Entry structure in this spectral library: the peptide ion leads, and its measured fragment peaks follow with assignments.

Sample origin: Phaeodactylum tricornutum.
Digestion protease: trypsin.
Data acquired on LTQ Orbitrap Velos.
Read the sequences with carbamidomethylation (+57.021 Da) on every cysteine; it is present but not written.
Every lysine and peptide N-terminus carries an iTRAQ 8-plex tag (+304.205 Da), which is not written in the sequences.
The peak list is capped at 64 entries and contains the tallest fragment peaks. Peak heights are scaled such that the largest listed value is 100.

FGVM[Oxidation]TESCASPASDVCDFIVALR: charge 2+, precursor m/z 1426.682
100.112 5
104.076 6
104.917 6
105.234 6
111.613 6
124.666 5
135.689 7
136.006 5
141.101 9
141.635 5
143.100 9
145.108 13
147.110 6
159.102 6
161.111 9
174.347 6
175.119 43 y1
185.821 5
201.183 21
203.183 13
212.946 5
219.194 9
221.193 8
248.292 6
268.190 7
271.177 7 y2-NH3
276.062 9 internal CD
288.202 7 y2
305.209 12
319.662 6
342.211 7 y3-NH3
359.240 16 y3
371.154 14 internal PASD
411.700 6
423.134 14 internal CDF
424.284 27 a1
430.813 5
451.274 7
452.280 53 b1
458.305 13 y4
470.217 8
509.299 55 b2
580.374 44 a3
607.374 8
608.367 39 b3
662.778 6
691.410 12 b4-CH4SO
718.460 100 y6
745.283 17
833.482 11 y7
850.930 7
967.984 7
993.506 13 y8
1092.586 66 y9
1154.189 6
1207.591 12 y10
1294.611 10
1309.431 6
1444.761 6
1462.734 38 y13
1549.775 18 y14
1620.816 8 y15
1761.335 7
1867.908 10
Estimated confidence: 0.99